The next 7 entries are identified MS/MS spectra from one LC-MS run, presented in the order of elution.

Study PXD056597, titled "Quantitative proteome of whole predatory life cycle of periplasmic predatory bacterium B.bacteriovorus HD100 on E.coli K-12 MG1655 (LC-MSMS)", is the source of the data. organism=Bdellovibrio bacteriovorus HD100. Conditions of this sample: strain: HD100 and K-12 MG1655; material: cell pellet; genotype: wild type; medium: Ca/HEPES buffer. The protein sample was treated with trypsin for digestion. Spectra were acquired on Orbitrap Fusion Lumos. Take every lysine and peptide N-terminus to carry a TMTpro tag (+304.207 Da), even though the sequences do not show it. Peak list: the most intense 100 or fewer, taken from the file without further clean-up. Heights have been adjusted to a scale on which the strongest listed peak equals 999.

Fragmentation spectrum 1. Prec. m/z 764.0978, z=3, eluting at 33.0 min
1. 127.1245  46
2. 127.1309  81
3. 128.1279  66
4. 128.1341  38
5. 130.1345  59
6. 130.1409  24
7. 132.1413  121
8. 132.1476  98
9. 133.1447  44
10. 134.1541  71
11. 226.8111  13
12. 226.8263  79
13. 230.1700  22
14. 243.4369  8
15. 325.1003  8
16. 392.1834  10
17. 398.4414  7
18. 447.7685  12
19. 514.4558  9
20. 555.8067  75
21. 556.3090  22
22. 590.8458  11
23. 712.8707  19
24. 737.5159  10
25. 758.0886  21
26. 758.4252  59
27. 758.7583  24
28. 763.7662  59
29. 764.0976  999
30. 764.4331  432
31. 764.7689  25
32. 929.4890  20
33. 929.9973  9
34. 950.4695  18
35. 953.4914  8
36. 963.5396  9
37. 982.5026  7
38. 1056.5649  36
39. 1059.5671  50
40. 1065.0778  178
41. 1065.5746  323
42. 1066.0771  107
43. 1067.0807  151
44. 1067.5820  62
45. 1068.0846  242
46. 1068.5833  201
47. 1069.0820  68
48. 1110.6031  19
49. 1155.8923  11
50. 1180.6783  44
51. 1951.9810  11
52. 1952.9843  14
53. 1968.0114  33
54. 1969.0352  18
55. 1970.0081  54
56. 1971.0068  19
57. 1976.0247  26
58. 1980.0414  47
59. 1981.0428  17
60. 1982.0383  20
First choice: KEQADSERESAK (confidence 90%)
PTMs: only the fixed ones | Calculated monoisotopic mass: 2289.2746 Da | Explained intensity: 55% | Order taken from the database: Q3-D5, S6-E7, R8-K12
Marked peaks:
764.0976,parent^3
764.4331,parent^3 iso1
132.1413,reporter
132.1476,reporter
127.1309,reporter
555.8067,y7^2
134.1541,reporter
128.1279,reporter
130.1345,reporter
758.4252,parent-17^3
127.1245,reporter
1180.6783,b5
133.1447,reporter
128.1341,reporter
764.7689,parent^3 iso2
758.7583,parent-17^3 iso1
130.1409,reporter
556.3090,y7^2 iso1
758.0886,parent-18^3
712.8707,y10^2
1110.6031,y7
447.7685,y5^2
590.8458,b5^2
737.5159,b1

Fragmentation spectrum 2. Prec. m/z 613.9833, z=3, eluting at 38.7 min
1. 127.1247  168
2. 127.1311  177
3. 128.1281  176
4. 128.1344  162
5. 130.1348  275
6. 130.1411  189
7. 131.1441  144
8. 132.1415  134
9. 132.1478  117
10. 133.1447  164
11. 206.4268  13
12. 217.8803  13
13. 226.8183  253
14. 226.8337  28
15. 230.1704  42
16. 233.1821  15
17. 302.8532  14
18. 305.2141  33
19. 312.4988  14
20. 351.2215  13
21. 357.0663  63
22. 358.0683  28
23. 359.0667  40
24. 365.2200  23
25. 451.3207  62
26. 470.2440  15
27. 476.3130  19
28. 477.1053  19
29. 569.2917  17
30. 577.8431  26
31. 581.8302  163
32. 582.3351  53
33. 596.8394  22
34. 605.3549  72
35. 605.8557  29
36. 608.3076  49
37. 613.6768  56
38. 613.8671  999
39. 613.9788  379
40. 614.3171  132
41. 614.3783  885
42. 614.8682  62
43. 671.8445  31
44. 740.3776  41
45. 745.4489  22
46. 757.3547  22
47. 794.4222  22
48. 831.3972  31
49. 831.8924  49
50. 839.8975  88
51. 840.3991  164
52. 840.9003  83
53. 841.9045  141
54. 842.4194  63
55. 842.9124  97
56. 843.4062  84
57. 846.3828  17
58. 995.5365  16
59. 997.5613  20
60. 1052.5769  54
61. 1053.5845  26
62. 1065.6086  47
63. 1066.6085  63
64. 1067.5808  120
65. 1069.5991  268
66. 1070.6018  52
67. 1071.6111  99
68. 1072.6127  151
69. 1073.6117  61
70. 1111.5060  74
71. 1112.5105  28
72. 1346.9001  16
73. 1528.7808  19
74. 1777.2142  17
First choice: GPNRPGEAGMAHWR (confidence 90%)
PTMs: only the fixed ones | Calculated monoisotopic mass: 1838.9283 Da | Explained intensity: 34% | Order taken from the database: G1-R4, P5-A8, G9-M10, W13-R14
Marked peaks:
613.9788,parent^3
130.1348,reporter
130.1411,reporter
127.1311,reporter
128.1281,reporter
127.1247,reporter
133.1447,reporter
128.1344,reporter
131.1441,reporter
132.1415,reporter
614.3171,parent^3 iso1
132.1478,reporter
1111.5060,y10
608.3076,parent-17^3
740.3776,b12^2
305.2141,whole tag
671.8445,b11^2
1112.5105,y10 iso1
365.2200,b4^2
757.3547,y6
569.2917,y4

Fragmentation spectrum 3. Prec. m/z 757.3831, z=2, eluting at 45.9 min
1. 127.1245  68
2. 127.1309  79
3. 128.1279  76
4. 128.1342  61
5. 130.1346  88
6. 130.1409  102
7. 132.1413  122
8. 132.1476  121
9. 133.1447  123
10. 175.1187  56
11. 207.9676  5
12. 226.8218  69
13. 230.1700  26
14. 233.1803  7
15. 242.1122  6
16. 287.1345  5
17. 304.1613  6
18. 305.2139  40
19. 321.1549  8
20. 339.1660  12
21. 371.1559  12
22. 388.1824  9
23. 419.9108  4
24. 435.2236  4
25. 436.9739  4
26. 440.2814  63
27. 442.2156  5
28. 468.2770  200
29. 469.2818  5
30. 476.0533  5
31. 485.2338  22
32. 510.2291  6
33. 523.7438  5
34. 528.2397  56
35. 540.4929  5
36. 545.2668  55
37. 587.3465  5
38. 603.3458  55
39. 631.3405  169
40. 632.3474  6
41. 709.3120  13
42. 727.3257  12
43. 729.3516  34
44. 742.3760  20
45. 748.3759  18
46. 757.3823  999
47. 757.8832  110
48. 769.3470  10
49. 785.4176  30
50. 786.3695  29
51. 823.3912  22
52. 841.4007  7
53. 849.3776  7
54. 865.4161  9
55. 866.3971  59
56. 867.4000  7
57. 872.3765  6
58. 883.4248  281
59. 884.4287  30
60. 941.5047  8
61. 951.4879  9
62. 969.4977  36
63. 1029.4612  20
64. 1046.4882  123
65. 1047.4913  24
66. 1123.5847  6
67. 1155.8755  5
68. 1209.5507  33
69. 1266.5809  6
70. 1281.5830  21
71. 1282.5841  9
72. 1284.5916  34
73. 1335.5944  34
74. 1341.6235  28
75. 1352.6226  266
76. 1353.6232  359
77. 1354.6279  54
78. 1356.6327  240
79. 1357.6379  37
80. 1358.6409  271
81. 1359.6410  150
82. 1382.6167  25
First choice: YYPGPSPGSER (confidence 99%)
PTMs: only the fixed ones | Calculated monoisotopic mass: 1512.7533 Da | Explained intensity: 65% | Order taken from the database: P5-S6, P7-S9
Marked peaks:
757.3823,parent^2
883.4248,y9
468.2770,b1
631.3405,b2
133.1447,reporter
1046.4882,y10
132.1413,reporter
132.1476,reporter
757.8832,parent^2 iso1
130.1409,reporter
130.1346,reporter
127.1309,reporter
128.1279,reporter
127.1245,reporter
440.2814,a1
128.1342,reporter
866.3971,y9-17
528.2397,y5-17
175.1187,y1
603.3458,a2
545.2668,y5
305.2139,whole tag
969.4977,b6
729.3516,y7
884.4287,y9 iso1
785.4176,b4
786.3695,y8
1047.4913,y10 iso1
1029.4612,y10-17
748.3759,parent-18^2
371.1559,PGSE internal
339.1660,PGPS internal
769.3470,y8-17
951.4879,b6-18
865.4161,y9-18
941.5047,a6
867.4000,y9-17 iso1
304.1613,y2
242.1122,GPS internal
632.3474,b2 iso1
523.7438,y10^2
442.2156,y9^2
287.1345,y2-17
469.2818,b1 iso1

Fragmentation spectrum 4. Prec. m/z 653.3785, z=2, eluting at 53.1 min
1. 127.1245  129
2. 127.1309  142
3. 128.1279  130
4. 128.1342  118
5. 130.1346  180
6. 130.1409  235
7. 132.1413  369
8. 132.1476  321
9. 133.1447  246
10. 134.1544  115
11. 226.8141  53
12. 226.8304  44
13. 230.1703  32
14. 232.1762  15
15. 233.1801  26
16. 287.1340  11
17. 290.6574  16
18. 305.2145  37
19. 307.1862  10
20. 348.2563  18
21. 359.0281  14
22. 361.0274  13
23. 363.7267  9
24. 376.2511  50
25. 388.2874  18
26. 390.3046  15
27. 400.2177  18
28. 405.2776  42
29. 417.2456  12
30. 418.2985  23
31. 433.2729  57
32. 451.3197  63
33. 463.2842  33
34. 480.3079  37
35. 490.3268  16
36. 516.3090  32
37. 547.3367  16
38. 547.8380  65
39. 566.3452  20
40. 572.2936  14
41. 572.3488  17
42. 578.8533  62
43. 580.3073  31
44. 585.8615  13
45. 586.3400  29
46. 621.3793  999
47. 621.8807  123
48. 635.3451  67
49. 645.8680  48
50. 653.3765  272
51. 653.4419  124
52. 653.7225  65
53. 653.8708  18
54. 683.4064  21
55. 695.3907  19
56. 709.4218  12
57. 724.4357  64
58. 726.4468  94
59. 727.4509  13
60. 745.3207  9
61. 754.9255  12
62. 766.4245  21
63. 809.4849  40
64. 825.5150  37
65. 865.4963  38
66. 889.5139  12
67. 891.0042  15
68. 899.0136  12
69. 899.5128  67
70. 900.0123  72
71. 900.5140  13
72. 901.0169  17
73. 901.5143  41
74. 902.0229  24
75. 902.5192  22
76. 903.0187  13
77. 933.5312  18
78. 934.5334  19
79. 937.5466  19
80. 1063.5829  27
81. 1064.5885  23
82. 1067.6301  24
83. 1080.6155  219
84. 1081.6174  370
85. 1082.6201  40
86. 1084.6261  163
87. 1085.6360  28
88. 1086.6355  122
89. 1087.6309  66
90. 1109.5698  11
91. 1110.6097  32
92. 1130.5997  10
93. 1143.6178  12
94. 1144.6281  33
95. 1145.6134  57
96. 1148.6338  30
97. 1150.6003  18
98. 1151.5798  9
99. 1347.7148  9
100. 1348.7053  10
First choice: QM(+15.99)PLVLER (confidence 90%)
PTMs: oxidation on M2 | Calculated monoisotopic mass: 1304.7447 Da | Explained intensity: 57% | Order taken from the database: P3-L4, L6-R8
Marked peaks:
621.3793,parent-64^2
132.1413,reporter
132.1476,reporter
653.3765,parent^2
133.1447,reporter
130.1409,reporter
130.1346,reporter
127.1309,reporter
128.1279,reporter
127.1245,reporter
621.8807,parent-64^2 iso1
128.1342,reporter
134.1544,reporter
726.4468,y6
433.2729,b1
405.2776,a1
809.4849,y7-64
825.5150,b5-64
305.2145,whole tag
516.3090,y4
580.3073,b2
400.2177,y3-17
727.4509,y6 iso1
889.5139,b5
709.4218,y6-17
417.2456,y3
287.1340,y2-17
363.7267,y6^2

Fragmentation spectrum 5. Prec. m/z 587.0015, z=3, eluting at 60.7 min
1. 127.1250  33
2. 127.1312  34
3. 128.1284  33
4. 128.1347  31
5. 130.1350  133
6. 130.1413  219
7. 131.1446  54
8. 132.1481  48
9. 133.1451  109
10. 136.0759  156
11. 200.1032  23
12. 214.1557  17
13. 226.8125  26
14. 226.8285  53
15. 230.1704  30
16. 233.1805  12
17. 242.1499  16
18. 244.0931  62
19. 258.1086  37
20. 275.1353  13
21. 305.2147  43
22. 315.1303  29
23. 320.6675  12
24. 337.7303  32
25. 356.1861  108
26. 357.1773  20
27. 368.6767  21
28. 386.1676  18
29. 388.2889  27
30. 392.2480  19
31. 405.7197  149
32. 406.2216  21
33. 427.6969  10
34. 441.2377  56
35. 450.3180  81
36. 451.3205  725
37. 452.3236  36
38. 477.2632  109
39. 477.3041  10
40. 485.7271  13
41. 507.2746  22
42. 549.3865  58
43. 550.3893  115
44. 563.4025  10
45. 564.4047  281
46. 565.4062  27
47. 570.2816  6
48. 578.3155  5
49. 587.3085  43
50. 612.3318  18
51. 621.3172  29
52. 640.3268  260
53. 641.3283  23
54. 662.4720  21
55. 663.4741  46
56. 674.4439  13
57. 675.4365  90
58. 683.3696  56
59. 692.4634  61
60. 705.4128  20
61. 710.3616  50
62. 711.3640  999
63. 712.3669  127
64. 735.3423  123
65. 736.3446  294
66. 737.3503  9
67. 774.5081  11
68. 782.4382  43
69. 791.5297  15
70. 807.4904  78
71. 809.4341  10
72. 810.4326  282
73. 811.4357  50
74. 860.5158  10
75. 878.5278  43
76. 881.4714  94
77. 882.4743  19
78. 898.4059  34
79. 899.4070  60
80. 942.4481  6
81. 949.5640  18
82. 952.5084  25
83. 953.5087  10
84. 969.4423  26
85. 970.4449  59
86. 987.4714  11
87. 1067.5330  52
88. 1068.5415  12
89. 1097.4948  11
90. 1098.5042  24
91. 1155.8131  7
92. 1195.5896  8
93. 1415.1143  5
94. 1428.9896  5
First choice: GDYAVAADQLK (confidence 99%)
PTMs: only the fixed ones | Calculated monoisotopic mass: 1757.9809 Da | Explained intensity: 71% | Order taken from the database: G1-D2
Marked peaks:
711.3640,b4
451.3205,y1
810.4326,b5
564.4047,y2
640.3268,b3
130.1413,reporter
136.0759,Imm-Y
130.1350,reporter
712.3669,b4 iso1
133.1451,reporter
477.2632,b2
881.4714,b6
675.4365,y3-17
807.4904,y4
244.0931,DQ internal
692.4634,y3
683.3696,a4
131.1446,reporter
1067.5330,b8
811.4357,b5 iso1
132.1481,reporter
782.4382,a5
305.2147,whole tag
878.5278,y5
258.1086,AAD internal
452.3236,y1 iso1
127.1312,reporter
127.1250,reporter
128.1284,reporter
128.1347,reporter
315.1303,ADQ internal
565.4062,y2 iso1
952.5084,b7
641.3283,b3 iso1
357.1773,DQL internal
882.4743,b6 iso1
612.3318,a3
386.1676,AADQ internal
949.5640,y6
214.1557,QL-28 internal
242.1499,QL internal
1068.5415,b8 iso1
860.5158,y5-18
953.5087,b7 iso1
1195.5896,b9
Further peaks fit a co-eluting peptide: SDNDYAQLVK, charge 3, m/z 587.66; its peaks: b2 507.2746, y2 550.3893, b3 621.3172, y3 663.4741, b4 736.3446, y4 791.5297, b5 899.4070, b6 970.4449, b7 1098.5042

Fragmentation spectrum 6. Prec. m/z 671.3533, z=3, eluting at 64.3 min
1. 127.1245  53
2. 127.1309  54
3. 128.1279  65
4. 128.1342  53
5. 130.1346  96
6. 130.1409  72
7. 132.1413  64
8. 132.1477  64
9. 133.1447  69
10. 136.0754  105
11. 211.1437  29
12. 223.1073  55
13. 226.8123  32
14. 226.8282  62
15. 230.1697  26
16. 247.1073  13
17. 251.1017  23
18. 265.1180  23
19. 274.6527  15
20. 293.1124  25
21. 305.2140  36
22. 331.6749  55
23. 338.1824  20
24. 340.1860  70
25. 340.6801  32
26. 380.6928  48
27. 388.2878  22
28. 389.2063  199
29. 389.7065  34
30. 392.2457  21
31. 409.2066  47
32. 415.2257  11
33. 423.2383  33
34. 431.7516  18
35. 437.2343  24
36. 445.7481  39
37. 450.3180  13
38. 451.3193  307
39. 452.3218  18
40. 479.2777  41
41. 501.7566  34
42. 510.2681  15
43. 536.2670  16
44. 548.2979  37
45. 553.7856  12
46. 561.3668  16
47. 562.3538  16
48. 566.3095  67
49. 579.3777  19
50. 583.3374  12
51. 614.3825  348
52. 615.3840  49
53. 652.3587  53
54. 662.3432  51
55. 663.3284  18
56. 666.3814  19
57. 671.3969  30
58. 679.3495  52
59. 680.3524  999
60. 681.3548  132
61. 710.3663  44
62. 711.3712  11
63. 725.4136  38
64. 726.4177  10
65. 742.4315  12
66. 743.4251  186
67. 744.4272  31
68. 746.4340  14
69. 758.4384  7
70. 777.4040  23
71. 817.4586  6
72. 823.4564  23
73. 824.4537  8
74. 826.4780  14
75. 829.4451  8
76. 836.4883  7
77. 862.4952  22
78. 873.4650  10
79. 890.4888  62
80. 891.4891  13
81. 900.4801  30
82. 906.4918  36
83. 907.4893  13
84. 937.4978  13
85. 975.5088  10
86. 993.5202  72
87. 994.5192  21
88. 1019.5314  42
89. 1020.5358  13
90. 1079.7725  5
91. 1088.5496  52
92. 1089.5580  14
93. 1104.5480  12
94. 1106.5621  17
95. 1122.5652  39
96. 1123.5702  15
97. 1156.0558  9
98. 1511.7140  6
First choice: SSSNPLESYEYK (confidence 99%)
PTMs: only the fixed ones | Calculated monoisotopic mass: 2011.0395 Da | Explained intensity: 76% | Order taken from the database: none
Marked peaks:
680.3524,b4
614.3825,y2
451.3193,y1
743.4251,y3
681.3548,b4 iso1
136.0754,Imm-Y
130.1346,reporter
993.5202,y5
130.1409,reporter
340.1860,PLE internal
133.1447,reporter
566.3095,b3
128.1279,reporter
132.1413,reporter
132.1477,reporter
890.4888,b6
223.1073,SY-28 internal
127.1309,reporter
128.1342,reporter
127.1245,reporter
652.3587,a4
1088.5496,b8-18
662.3432,b4-18
615.3840,y2 iso1
1019.5314,b7
479.2777,b2
1122.5652,y6
725.4136,y3-18
548.2979,b3-18
906.4918,y4
305.2140,whole tag
744.4272,y3 iso1
211.1437,PL internal
293.1124,YE internal
251.1017,SY internal
777.4040,b5
265.1180,YE-28 internal
862.4952,a6
392.2457,b1
994.5192,y5 iso1
452.3218,y1 iso1
663.3284,b4-17
1106.5621,b8
1123.5702,y6 iso1
1089.5580,b8-18 iso1
891.4891,b6 iso1
1020.5358,b7 iso1
907.4893,y4 iso1
1104.5480,y6-18
726.4177,y3-18 iso1
873.4650,b6-17
975.5088,y5-18

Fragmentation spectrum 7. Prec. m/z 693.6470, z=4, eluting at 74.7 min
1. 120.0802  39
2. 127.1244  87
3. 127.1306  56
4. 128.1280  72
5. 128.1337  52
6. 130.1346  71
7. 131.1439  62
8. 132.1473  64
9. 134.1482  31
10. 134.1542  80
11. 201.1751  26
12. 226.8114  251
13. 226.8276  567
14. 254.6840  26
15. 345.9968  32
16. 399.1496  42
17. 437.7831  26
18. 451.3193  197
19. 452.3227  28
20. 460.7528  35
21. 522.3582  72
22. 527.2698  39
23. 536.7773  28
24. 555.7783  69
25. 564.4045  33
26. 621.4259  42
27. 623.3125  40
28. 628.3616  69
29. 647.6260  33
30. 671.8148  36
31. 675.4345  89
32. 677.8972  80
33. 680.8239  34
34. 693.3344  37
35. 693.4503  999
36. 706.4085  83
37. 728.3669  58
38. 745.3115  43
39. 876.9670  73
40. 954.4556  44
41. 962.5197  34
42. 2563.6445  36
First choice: M(+15.99)LKEEVGPEDVAEVVAK (confidence 90%)
PTMs: oxidation on M1 | Calculated monoisotopic mass: 2770.5608 Da | Explained intensity: 35% | Order taken from the database: M1-E5, P8-D10, V11-V14
Marked peaks:
451.3193,y1
675.4345,LKE internal
127.1244,reporter
706.4085,b7^2
677.8972,b6^2
134.1542,reporter
876.9670,b10^2
522.3582,y2
128.1280,reporter
130.1346,reporter
628.3616,b5^2
132.1473,reporter
131.1439,reporter
127.1306,reporter
128.1337,reporter
399.1496,GPED internal
621.4259,y3
134.1482,reporter
452.3227,y1 iso1